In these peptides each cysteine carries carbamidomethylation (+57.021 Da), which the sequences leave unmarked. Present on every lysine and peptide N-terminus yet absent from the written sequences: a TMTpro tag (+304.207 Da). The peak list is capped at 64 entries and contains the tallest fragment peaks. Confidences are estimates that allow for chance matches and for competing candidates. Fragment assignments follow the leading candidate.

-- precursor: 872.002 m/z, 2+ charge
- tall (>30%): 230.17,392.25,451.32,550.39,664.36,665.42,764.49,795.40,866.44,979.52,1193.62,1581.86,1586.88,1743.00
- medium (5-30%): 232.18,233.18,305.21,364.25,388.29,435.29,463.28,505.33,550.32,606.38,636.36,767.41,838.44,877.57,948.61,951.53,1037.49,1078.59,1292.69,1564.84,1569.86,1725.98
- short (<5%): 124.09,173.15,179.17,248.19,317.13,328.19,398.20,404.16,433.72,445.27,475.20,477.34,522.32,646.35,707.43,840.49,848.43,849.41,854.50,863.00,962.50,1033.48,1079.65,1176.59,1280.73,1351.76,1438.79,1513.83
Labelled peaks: 305.21 is tag ion, 317.13 is int(NMA), 328.19 is int(IVD), 364.25 is a(1), 392.25 is b(1), 404.16 is int(ASNM), 435.29 is a(2), 445.27 is b(2)-H2O, 451.32 is y(1), 463.28 is b(2), 522.32 is a(3), 550.32 is b(3), 550.39 is y(2), 636.36 is a(4), 646.35 is b(4)-H2O, 664.36 is b(4), 665.42 is y(3), 764.49 is y(4), 767.41 is a(5), 795.40 is b(5), 838.44 is a(6), 848.43 is b(6)-H2O, 849.41 is b(6)-NH3, 863.00 is parent-H2O++, 866.44 is b(6), 877.57 is y(5), 948.61 is y(6), 951.53 is a(7), 962.50 is b(7)-NH3, 979.52 is b(7), 1078.59 is b(8), 1079.65 is y(7), 1176.59 is b(9)-NH3, 1193.62 is b(9), 1280.73 is y(9), 1292.69 is b(10), 1351.76 is y(10), 1743.00 is parent
Rank 1: SASNMAIVDVK
Certainty: confident, 99%
Could also be: none close
PTMs: only the fixed ones
Molecular formula: C63[13C]14H133N15[15N]4O23S
Matched intensity: 79%
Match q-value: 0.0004
Taxon: Homo sapiens

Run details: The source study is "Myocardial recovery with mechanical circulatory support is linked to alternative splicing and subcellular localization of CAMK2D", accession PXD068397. The sample was prepared from Homo sapiens. Cleaved with trypsin. Acquired on Q Exactive HF-X. Processing: isotope clusters collapsed and converted to charge 1; other peaks left as measured.